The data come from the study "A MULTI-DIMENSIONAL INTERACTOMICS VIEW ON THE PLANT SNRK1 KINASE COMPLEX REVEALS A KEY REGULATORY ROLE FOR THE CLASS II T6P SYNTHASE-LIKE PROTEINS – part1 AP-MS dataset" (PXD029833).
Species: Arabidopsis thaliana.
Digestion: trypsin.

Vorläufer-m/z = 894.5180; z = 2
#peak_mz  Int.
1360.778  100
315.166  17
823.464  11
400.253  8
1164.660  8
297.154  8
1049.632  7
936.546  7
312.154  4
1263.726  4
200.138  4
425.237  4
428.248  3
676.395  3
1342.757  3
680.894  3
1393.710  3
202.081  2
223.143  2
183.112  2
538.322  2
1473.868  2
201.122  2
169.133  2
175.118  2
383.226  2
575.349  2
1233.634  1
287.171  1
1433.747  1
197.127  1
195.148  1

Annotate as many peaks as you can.
175.118  y1
575.349  y5
676.395  y6
823.464  y7
936.546  y8
1049.632  y9
1164.660  y10
1263.726  y11
1360.778  y12
680.894  y12 2+
1473.868  y13
201.122  b2
315.166  b3
428.248  b4
1342.757  y12-H2O
183.112  b2-H2O
297.154  b3-H2O
287.171  a3
400.253  a4
169.133  int PV-CO
197.127  int PV
202.081  int SN
312.154  int PVD
425.237  int IPVD
538.322  int PVDLI

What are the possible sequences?
ISNIPVDLIFTSSLIR
Estimated confidence: near certain, 99%
Also possible: n/a

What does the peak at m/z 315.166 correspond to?
The peak at m/z 315.166 is the ion b3, which here means the first 3 residues (ISN), charge 1+.